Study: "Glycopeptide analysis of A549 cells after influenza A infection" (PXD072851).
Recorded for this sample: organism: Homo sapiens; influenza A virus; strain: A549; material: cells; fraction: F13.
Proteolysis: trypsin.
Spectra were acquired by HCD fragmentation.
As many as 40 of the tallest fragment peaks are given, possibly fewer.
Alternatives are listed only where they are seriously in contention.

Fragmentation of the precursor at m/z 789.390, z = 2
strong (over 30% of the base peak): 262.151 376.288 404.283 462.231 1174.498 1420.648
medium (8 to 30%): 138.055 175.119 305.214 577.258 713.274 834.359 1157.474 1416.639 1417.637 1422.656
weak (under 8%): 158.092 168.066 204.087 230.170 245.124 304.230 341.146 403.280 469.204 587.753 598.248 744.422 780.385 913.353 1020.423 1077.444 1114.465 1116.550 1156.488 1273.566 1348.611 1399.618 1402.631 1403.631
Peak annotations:
- 175.119: y1 +R
- 262.151: y2 +S
- 462.231: y4 +AE
- 577.258: y5 +D
- 834.359: y7 +QE
- 1020.423: y9 +GE
- 1077.444: y10 +G
- 1174.498: y11 +P
- 587.753: y11^2+
- 404.283: b1 +(+304.21)-V
- 744.422: b5
- 1116.550: b8 +QED
- 158.092: y1-17
- 245.124: y2-17
- 1156.488: y11-18
- 1157.474: y11-17
- 376.288: a1
- 780.385: precursor-18^2+
- 341.146: internal-PGGE
- 469.204: internal-PGGEQ
- 598.248: internal-PGGEQE
- 305.214: cleaved tag
Candidates:
1. (+304.21)-VPGGEQEDAESR, 0.99
PTMs: a TMTpro tag on the N-terminus
Formula: C58[13C]7H105N17[15N]2O26
Monoisotopic mass: 1576.7654 Da
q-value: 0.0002
Residues whose order the peaks leave open: G4-E5, Q6-E7, A9-E10